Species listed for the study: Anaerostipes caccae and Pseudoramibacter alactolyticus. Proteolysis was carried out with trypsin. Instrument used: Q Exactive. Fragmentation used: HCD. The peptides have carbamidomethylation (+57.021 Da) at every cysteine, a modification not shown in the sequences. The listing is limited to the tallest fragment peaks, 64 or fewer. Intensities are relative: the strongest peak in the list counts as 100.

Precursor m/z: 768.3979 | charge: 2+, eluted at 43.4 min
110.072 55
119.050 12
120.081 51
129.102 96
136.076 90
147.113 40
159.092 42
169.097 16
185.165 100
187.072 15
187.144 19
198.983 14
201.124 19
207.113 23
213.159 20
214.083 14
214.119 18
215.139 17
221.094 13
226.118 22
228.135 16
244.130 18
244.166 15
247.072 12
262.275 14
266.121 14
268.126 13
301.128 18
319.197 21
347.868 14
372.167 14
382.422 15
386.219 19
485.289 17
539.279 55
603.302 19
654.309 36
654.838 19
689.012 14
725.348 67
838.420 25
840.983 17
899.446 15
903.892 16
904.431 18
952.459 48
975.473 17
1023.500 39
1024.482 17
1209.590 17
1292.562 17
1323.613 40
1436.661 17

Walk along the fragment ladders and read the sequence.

The uncharged mass of the precursor at m/z 768.3979 (2+) is 1534.781 Da.

For the y series, read from the C-terminus and start from water plus a proton (19.018):
y1 147.113: +128.095 = K
y3 319.197: +172.084 = tentatively A + T, order unknown
y5 539.279: +220.082 = tentatively G + Y, order unknown
y6 654.309: +115.030 = maybe D
y7 725.348: +71.039 = A
y8 838.420: +113.072 = L/I
y9 952.459: +114.039 = N
y10 1023.500: +71.041 = A
y11 1209.590: +186.090 = W
y? 1323.613: +114.023 = maybe N, or G + G
Difference between MH+ and the last y ion: 212.18 = a stretch that the mass alone does not identify

What the steps support is {212.18}{114.023}WANLA{115.030}{220.082}{172.084}K; they leave the rest open. Any L could be I.

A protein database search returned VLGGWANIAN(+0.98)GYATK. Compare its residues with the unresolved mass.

212.18 Da is VL, whose residues add up to 212.152.
114.023 Da is GG, whose residues add up to 114.043.
115.030 Da is N(+0.98), whose residues add up to 115.027.
220.082 Da is GY, whose residues add up to 220.085.
172.084 Da is AT, whose residues add up to 172.085.
Its calculated mass is 1534.778 Da, and the precursor gives 1534.781.

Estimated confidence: 0.99
Peak annotations: y1-18 at 129.102, imm Y at 136.076, y1 at 147.113, imm W at 159.092, a2 at 185.165, AN(+0.98) internal at 187.072, b2 at 213.159, GY internal at 221.094, NI internal at 228.135, GGW internal at 301.128, y3 at 319.197, WAN internal at 372.167, y5 at 539.279, y6 at 654.309, y7 at 725.348, y8 at 838.420, y9 at 952.459, y10 at 1023.500, y11 at 1209.590, y13 at 1323.613